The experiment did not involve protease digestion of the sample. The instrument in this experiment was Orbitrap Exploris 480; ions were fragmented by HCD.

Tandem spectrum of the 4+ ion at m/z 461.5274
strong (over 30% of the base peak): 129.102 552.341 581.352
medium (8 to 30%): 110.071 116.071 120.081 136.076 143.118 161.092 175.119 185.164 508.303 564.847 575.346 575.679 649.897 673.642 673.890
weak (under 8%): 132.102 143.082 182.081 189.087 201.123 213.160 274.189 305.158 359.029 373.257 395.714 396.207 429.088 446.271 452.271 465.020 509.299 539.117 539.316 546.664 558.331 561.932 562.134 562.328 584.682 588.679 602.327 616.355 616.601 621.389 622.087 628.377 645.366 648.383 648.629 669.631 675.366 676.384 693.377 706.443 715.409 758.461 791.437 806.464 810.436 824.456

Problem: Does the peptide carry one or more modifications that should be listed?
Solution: No, there is none to report.

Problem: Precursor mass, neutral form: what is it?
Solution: Neutral mass = 4 × (m/z − 1.00728) = 1842.080 Da.

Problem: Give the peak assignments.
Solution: 161.09 = a2, 175.12 = y1, 189.09 = b2, 201.12 = internal IS, 274.19 = y2, 373.26 = y3, 508.30 = y9^2, 552.34 = y15^3, 558.33 = y5, 564.85 = y10^2, 581.35 = y16^3, 602.33 = b6, 621.39 = y11^2, 645.37 = y6, 649.90 = y12^2, 706.44 = y13^2, 715.41 = b7, 758.46 = y7

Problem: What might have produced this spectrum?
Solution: {"TSSRIGLLTRISGQVVR": 0.99}

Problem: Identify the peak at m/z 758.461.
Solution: Peak m/z 758.461 -> y7: the last 7 residues (ISGQVVR), charge 1+.